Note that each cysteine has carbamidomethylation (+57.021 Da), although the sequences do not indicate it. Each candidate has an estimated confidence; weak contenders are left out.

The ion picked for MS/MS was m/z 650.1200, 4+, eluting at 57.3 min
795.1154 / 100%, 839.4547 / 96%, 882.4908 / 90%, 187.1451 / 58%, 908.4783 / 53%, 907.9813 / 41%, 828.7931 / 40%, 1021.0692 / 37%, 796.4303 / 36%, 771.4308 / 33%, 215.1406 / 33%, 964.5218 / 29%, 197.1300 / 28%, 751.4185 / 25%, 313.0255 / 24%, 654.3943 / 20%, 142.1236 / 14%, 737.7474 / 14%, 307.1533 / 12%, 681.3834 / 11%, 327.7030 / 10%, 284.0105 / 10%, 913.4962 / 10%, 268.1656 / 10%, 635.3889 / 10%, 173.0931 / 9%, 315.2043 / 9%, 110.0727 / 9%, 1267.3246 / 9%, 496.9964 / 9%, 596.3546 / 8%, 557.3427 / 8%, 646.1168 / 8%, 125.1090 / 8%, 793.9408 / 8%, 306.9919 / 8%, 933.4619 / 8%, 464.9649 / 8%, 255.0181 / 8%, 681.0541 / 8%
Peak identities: {"y5": 557.3427, "y6 +P": 654.3943, "y6 2+": 327.7030, "y8 +PM": 882.4908, "y14 2+": 839.4547, "y15 2+ +H": 907.9813, "y16 2+ +L": 964.5218, "y17 3+ +L": 681.0541, "y19 3+ +GI": 737.7474, "y20 3+ +T": 771.4308, "y21 3+ +A": 795.1154, "y22 3+ +T": 828.7931, "b2 +LT": 215.1406, "b18 2+": 1021.0692, "b2-H2O": 197.1300, "b3-H2O": 268.1656, "a2": 187.1451, "internal TA": 173.0931, "internal PWLRQ": 681.3834, "Imm-H": 110.0727, "y15 2+ isotope": 908.4783}
Top hit: LTATGILLHPWLRQDPMPLAPTR - confident, 99%
Mods: none; Elemental formula: C119H193N33O30S; Error: +7.6 ppm; Bond coverage: 11 of 22; Source protein: Tribbles homolog 3 (TRIB3, Q96RU7); Protein positions: 304-326; Protein's organism: Homo sapiens; Neutral mass: 2596.451 Da

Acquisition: Sample from Homo sapiens. Peptides were produced with trypsin as the protease. The fragments were produced by HCD.